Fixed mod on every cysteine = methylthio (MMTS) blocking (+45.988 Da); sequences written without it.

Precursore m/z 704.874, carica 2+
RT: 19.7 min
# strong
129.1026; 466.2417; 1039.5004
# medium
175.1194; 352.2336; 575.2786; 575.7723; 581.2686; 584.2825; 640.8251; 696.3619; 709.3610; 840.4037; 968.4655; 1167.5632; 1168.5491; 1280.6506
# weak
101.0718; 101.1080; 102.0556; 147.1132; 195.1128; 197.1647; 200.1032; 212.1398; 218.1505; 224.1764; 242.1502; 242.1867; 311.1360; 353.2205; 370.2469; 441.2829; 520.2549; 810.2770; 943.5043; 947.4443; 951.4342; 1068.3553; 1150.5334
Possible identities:
  KLQAQMKDYQR (confidence 0.99)
PTMs: none
Elemental formula: C60H101N19O18S
Intensity explained: 73%
Backbone bonds with an ion: 9 of 10
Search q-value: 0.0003
Protein match: Myosin-10 (Myh10, Q61879)
Residues: 1649-1659
Protein's organism: Mus musculus
Order taken from the database: Y9-Q10
Fragment assignments: 101.0718 is Q immonium, 101.1080 is a1, 175.1194 is y1, 200.1032 is internal-QA, 224.1764 is b2-H2O, 242.1502 is internal-LQ, 242.1867 is b2, 352.2336 is b3-H2O, 353.2205 is b3-NH3, 370.2469 is b3, 441.2829 is b4, 466.2417 is y3, 520.2549 is y8(2+), 575.2786 is y9-H2O(2+), 575.7723 is y9-NH3(2+), 581.2686 is y4, 584.2825 is y9(2+), 640.8251 is y10(2+), 696.3619 is parent-NH3(2+), 709.3610 is y5, 840.4037 is y6, 943.5043 is b8, 951.4342 is y7-NH3, 968.4655 is y7, 1039.5004 is y8, 1150.5334 is y9-NH3, 1167.5632 is y9, 1280.6506 is y10

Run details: The sample was taken from Mus musculus. The sample: strain: C2C12; material: myoblast cell protein extract; treatment: biotinylated lnc-GD2H RNA pulldown; extract: streptavidin RNA pulldown, excised gel band. Protease used: trypsin. The experiment used Q Exactive as its mass spectrometer.